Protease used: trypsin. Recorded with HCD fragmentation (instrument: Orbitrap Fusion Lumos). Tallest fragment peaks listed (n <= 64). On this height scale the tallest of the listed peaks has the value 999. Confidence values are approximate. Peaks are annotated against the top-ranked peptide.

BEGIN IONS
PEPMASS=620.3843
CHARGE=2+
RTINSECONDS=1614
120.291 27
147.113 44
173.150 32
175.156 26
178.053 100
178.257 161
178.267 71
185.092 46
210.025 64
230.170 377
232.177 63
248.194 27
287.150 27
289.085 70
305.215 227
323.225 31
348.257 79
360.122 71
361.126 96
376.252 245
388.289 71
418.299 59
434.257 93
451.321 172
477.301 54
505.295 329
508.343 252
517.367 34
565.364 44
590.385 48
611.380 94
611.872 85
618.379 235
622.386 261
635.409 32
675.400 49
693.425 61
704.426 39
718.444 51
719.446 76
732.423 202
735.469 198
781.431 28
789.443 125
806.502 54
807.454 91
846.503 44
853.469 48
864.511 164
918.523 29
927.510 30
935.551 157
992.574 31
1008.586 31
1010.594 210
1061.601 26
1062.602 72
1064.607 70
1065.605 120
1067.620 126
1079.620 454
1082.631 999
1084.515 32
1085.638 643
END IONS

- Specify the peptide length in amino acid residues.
  7 residues.

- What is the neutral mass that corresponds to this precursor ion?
  The expression (m/z − 1.00728) × 2 evaluates to 1238.754 Da.

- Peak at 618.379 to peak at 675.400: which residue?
  The spacing of 57.021 matches glycine (G), whose residue mass is 57.021.

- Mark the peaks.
  505.30 is b_2, 622.39 is y_4, 508.34 is y_2, 618.38 is b_3, 305.22 is whole tag, 732.42 is b_5, 735.47 is y_5, 451.32 is y_1, 789.44 is b_6, 611.38 is precursor-H2O^2+, 434.26 is b_1, 611.87 is precursor-NH3^2+, 477.30 is a_2, 806.50 is y_6, 718.44 is y_5-NH3, 675.40 is b_4, 590.39 is a_3, 565.36 is y_3, 704.43 is a_5

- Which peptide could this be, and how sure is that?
  (+304.21)-EALGGGK(+304.21), 0.99